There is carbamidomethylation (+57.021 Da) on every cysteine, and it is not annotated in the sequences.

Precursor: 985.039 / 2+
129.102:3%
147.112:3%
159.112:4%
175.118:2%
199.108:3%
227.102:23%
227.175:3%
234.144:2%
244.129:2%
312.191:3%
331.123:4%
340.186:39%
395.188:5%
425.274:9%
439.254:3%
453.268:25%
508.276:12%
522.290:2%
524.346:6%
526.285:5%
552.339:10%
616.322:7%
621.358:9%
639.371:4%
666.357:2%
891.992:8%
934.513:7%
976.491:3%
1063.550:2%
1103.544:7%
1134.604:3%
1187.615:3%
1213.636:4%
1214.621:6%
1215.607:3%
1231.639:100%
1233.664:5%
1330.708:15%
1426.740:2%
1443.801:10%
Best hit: SVPELLVPAEAQSFRTPK (fairly high, 90%)
Share of listed intensity explained: 85% | Bonds covered: 8 of 17
Fragment annotation: 1231.639 y11, 340.186 int PEL, 453.268 int PELL, 227.102 int PE, 1330.708 y12, 508.276 b5-H2O, 552.339 int PELLV, 1443.801 y13, 621.358 b6-H2O, 891.992 y16^2, 934.513 y8, 616.322 y11^2, 1214.621 y11-NH3, 395.188 b4-H2O, 526.285 b5, 159.112 a2, 1213.636 y11-H2O, 639.371 b6, 439.254 int VPEL, 199.108 int TP, 129.102 y1-H2O, 1134.604 y10, 227.175 int LL, 147.112 y1, 1063.550 y9

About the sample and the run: Recorded for this sample: run type: standard. The fragmentation method was HCD. Material: synthetic peptides.